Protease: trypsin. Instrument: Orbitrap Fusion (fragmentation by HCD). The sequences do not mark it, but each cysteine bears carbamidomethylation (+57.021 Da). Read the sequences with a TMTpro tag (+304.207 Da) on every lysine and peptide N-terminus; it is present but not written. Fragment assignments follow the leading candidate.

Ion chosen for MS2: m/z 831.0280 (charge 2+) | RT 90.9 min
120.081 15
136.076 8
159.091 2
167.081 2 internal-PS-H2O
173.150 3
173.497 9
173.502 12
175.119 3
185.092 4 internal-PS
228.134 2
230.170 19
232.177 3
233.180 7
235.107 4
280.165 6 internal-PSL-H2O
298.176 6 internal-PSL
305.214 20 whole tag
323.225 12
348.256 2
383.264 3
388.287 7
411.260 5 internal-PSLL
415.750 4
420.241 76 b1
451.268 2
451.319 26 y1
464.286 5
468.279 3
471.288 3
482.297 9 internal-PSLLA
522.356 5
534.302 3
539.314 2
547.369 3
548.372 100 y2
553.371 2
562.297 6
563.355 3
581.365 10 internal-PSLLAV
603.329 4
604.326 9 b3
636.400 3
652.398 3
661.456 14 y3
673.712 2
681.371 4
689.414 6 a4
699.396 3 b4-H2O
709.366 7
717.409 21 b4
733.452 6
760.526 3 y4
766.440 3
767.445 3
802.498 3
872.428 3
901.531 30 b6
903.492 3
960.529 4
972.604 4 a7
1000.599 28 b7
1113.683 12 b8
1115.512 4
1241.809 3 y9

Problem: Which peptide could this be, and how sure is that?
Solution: DPSLLAVIPK
Posterior probability: 0.99
Also possible: none close

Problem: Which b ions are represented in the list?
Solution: b1, b3, b4, b6, b7 and b8.